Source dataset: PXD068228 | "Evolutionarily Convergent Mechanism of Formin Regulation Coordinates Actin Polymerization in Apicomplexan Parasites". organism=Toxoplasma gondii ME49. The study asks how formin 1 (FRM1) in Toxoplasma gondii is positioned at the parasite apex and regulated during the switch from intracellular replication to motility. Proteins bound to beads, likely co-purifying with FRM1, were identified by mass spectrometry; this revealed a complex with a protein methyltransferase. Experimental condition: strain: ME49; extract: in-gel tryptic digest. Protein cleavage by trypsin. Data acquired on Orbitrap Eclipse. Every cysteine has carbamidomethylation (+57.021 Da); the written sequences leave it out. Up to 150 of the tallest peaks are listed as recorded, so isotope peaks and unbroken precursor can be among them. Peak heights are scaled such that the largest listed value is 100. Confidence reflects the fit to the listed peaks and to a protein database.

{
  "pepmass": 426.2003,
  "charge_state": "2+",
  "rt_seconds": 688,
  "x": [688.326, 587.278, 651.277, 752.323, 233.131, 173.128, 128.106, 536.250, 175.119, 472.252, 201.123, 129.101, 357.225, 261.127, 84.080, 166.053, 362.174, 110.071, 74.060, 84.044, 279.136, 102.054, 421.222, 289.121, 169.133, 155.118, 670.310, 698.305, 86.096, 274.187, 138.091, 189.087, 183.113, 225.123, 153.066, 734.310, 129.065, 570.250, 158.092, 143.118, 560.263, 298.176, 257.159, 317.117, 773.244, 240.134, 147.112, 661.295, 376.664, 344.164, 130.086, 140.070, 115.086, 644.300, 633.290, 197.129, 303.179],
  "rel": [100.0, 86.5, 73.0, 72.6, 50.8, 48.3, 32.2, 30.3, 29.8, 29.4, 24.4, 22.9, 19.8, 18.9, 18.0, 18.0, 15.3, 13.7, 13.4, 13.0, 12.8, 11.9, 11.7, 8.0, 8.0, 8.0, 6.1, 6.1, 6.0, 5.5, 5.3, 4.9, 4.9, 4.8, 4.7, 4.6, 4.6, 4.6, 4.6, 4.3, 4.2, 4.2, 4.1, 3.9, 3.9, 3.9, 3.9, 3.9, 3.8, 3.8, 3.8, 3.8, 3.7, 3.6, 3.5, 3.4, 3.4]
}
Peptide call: VTDDM(+15.99)VR (99%)
PTMs: oxidation on M5
Precursor mass error: +0.7 ppm
Matched intensity: 61%
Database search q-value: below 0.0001
Source protein: Tryptophan--tRNA ligase, cytoplasmic (TGME49_288360, A0A125YPR4)
Position in protein: 668-674
Protein's organism: Toxoplasma gondii
Precursor neutral mass: 850.386 Da
Order not fixed by the main ion series: none
Assigned peaks: 688.326 = y6-CH4SO; 587.278 = y5-CH4SO; 651.277 = y5; 752.323 = y6; 173.128 = a2; 536.250 = y4; 175.119 = y1; 472.252 = y4-CH4SO; 201.123 = b2; 357.225 = y3-CH4SO; 74.060 = imm(T); 421.222 = y3; 274.187 = y2; 183.113 = b2-H2O; 734.310 = y6-H2O; 158.092 = y1-NH3; 257.159 = y2-NH3; 376.664 = y6 2+